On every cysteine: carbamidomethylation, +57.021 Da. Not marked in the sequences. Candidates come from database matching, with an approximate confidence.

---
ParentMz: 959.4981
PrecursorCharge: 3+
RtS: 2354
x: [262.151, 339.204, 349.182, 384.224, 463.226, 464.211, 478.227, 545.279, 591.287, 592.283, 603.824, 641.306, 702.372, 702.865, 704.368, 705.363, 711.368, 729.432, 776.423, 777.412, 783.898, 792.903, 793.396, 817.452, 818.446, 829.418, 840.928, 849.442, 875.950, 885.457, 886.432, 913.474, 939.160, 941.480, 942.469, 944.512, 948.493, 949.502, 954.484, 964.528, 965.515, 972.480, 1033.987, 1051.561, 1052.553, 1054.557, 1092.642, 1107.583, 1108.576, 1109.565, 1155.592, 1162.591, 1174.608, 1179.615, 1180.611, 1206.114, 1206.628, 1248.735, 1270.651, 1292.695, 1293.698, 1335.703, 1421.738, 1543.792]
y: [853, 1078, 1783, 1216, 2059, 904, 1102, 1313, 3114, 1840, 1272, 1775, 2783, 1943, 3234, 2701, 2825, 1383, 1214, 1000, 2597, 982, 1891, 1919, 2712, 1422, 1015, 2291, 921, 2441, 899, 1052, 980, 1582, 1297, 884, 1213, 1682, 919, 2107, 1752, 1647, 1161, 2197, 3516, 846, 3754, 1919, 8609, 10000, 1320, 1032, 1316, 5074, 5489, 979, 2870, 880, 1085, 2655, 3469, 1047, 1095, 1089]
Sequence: KTPPPADELSAVQSYLAGSFLLQNSSR (high, 99%)
PTMs: none
Formula: C127H202N34O42
Bond coverage: 15 of 26
Protein: Peptidase, M16 (Pitrilysin) family (MXAN_1624, Q1DBU7)
Location: 376-402
Residues whose order the peaks leave open: K1-L9, S10-A11, Q13-S14, S26-R27
Annotated peaks: y2 (262.15); y3 (349.18); y4 (463.23); VQSY internal (478.23); b11-H2O++ (545.28); y5 (591.29); b12++ (603.82); b14-H2O++ (702.37); b14-NH3++ (702.87); y6 (704.37); b14++ (711.37); b15-H2O++ (783.90); b15++ (792.90); y7 (817.45); b16-NH3++ (840.93); b16++ (849.44); b17-H2O++ (875.95); y16++ (885.46); b18++ (913.47); b9 (949.50); y8 (964.53); y9 (1051.56); b11 (1107.58); y10 (1108.58); y11-NH3 (1162.59); y11 (1179.62); y11 isotope (1180.61); b12 (1206.63); y12 (1292.70); y12 isotope (1293.70); b14 (1421.74)

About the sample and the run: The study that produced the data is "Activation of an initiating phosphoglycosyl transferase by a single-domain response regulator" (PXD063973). The sample is from Myxococcus xanthus DK 1622. Sample conditions: strain: DK1622 background; material: cells. The proteins had been digested by trypsin. Recorded with HCD fragmentation (instrument: Orbitrap Exploris 480).